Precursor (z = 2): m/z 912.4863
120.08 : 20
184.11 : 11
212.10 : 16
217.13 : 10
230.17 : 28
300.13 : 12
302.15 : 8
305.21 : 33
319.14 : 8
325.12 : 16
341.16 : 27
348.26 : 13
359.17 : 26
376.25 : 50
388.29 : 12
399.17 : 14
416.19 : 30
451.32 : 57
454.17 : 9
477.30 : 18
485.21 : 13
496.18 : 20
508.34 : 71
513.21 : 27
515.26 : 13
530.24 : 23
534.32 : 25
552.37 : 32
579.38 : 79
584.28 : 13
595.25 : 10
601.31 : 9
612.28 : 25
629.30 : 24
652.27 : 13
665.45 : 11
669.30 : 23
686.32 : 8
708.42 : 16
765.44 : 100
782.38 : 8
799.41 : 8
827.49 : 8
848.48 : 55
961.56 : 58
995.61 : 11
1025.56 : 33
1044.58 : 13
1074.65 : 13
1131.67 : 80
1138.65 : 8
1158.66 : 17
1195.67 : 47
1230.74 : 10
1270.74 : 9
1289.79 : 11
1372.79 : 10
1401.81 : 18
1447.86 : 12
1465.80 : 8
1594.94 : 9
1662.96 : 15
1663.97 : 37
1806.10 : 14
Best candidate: NPFGNVGLLM[Oxidation]GEAGK[TMTpro] - 99%
PTMs: oxidation on M10 and a TMTpro tag on K15 | Chemical formula: C74[13C]7H131N19[15N]2O24S | Calculated monoisotopic mass: 1822.9572 Da | Matched intensity: 68% | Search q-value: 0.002 | Source protein: Very long-chain specific acyl-CoA dehydrogenase, mitochondrial (Acadvl, P50544)
Fragment assignments:
m/z 451.32: y1
m/z 508.34: y2
m/z 579.38: y3
m/z 708.42: y4
m/z 765.44: y5
m/z 1025.56: y7
m/z 1138.65: y8
m/z 1195.67: y9
m/z 1465.80: y12
m/z 212.10: b2
m/z 359.17: b3
m/z 416.19: b4
m/z 530.24: b5
m/z 629.30: b6
m/z 686.32: b7
m/z 799.41: b8
m/z 848.48: y6-CH4SO
m/z 961.56: y7-CH4SO
m/z 1074.65: y8-CH4SO
m/z 1131.67: y9-CH4SO
m/z 1230.74: y10-CH4SO
m/z 1401.81: y12-CH4SO
m/z 341.16: b3-H2O
m/z 399.17: b4-NH3
m/z 513.21: b5-NH3
m/z 612.28: b6-NH3
m/z 669.30: b7-NH3
m/z 782.38: b8-NH3
m/z 184.11: a2
m/z 601.31: a6
m/z 302.15: internal PFG
m/z 319.14: internal FGN
m/z 515.26: internal PFGNV
m/z 120.08: F immonium
m/z 305.21: cleaved tag

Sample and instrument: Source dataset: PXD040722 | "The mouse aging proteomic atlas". Source organism: Mus musculus. Conditions of this sample: strain: C57BL/6J; genotype: wild type; mixed in run: ages 6, 15, 24 and 30 months. The digest was prepared with trypsin. Acquisition was done on Orbitrap Fusion Lumos.